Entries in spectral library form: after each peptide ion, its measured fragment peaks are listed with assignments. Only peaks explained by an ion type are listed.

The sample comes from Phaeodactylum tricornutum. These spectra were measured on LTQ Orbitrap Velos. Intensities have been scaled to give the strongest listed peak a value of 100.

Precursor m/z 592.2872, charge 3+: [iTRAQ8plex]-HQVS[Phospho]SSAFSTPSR
110.071 [63] <immonium H>
175.118 [54] <y1>
285.666 [94] <b2^2>
305.209 [27] <whole tag>
335.200 [28] <b3^2>
342.175 [32] <y3-17>
359.204 [47] <y3>
369.714 [30] <b4-98^2>
413.226 [19] <b5-98^2>
414.274 [34] <a1>
442.267 [91] <b1>
460.241 [18] <y4>
492.261 [19] <b7-98^2>
547.284 [100] <y5>
559.629 [19] <precursor-98^3>
570.327 [21] <b2>
694.348 [81] <y6>
765.389 [56] <y7>
852.420 [39] <y8>
939.454 [21] <y9>
1008.476 [56] <y10-98>
1107.546 [33] <y11-98>
Conf.: 95%

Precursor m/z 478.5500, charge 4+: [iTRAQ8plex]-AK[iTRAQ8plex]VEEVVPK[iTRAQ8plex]
102.055 [4] <immonium E>
229.118 [3] <internal VE>
241.082 [2] <internal EE-18>
259.092 [6] <internal EE>
274.687 [34] <y2^2>
358.159 [2] <internal VEE>
376.249 [2] <b1>
404.775 [20] <b2^2>
451.314 [17] <y1>
454.310 [17] <b3^2>
518.830 [26] <b4^2>
548.367 [57] <y2>
583.351 [100] <b5^2>
632.886 [40] <b6^2>
682.418 [7] <b7^2>
1165.706 [2] <b5>
Conf.: 99%

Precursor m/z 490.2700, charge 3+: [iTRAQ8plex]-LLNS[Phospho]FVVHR
110.071 [10] <immonium H>
175.119 [41] <y1>
206.127 [7] <y3^2>
305.215 [9] <whole tag>
312.178 [35] <y2>
363.706 [20] <y6-98^2>
390.299 [7] <a1>
411.246 [86] <y3>
418.293 [100] <b1>
420.727 [16] <y7-98^2>
457.611 [7] <precursor-98^3>
510.315 [58] <y4>
531.378 [33] <b2>
645.422 [16] <b3>
657.384 [17] <y5>
714.442 [27] <b4-98>
726.405 [22] <y6-98>
840.448 [60] <y7-98>
861.510 [13] <b5-98>
953.531 [8] <y8-98>
Conf.: 99%

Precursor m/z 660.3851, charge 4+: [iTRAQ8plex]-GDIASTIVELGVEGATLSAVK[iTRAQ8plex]
201.123 [9] <internal LS>
215.139 [10] <internal TI>
229.118 [17] <internal DI>
399.224 [10] <internal VELG>
451.314 [79] <y1>
477.257 [19] <b2>
550.382 [67] <y2>
590.341 [34] <b3>
621.420 [42] <y3>
708.452 [100] <y4>
730.402 [26] <b5-18>
748.416 [13] <b5>
821.535 [25] <y5>
831.448 [66] <b6-18>
849.459 [63] <b6>
922.584 [32] <y6>
944.530 [16] <b7-18>
962.544 [46] <b7>
1050.640 [17] <y8>
1061.607 [16] <b8>
1179.687 [11] <y9>
1190.652 [35] <b9>
Conf.: 99%